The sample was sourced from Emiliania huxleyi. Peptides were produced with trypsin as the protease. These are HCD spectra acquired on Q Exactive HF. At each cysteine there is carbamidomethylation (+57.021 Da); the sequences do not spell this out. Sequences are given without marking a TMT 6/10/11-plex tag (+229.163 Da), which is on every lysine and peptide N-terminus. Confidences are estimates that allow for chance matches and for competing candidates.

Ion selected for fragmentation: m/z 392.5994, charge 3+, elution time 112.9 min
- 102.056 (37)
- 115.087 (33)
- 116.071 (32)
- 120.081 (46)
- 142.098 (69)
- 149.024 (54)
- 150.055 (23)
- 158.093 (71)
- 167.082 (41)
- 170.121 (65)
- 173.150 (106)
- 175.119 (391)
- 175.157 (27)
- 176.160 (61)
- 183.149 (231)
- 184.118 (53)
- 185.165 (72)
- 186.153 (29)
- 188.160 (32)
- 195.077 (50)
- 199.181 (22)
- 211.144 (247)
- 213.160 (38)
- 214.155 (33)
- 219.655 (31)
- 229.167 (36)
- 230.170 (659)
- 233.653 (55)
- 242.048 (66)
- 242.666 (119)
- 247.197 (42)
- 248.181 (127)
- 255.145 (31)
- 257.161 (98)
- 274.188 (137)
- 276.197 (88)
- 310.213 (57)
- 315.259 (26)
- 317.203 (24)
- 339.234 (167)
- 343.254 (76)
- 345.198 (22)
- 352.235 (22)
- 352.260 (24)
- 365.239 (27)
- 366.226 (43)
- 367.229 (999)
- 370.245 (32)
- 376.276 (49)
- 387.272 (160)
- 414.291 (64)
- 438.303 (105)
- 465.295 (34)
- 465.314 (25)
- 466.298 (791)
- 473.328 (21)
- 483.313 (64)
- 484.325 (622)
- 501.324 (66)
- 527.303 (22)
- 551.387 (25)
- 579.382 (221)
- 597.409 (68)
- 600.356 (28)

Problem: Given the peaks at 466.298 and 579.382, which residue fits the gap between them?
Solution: Gap 113.084: leucine or isoleucine (L/I), residue mass 113.084.

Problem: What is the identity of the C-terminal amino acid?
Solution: Arginine (R).

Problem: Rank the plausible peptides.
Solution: HVLLPLVR - very strong, 99%

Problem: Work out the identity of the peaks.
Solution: y1 at 175.119; y2 at 274.188; y3 at 387.272; y4 at 484.325; y4++ at 242.666; y5 at 597.409; b1 at 367.229; b1++ at 184.118; b2 at 466.298; b2++ at 233.653; b3 at 579.382; y1-NH3 at 158.093; y2-NH3 at 257.161; y3-NH3 at 370.245; a1 at 339.234; a2 at 438.303; a3 at 551.387; internal LP-CO at 183.149; internal VL-CO at 185.165; internal LP at 211.144; internal VL at 213.160; internal PLV at 310.213; intact tag at 230.170

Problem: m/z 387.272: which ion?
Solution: Peak at m/z 387.272, assigned y3: the last 3 residues (LVR), charge 1+.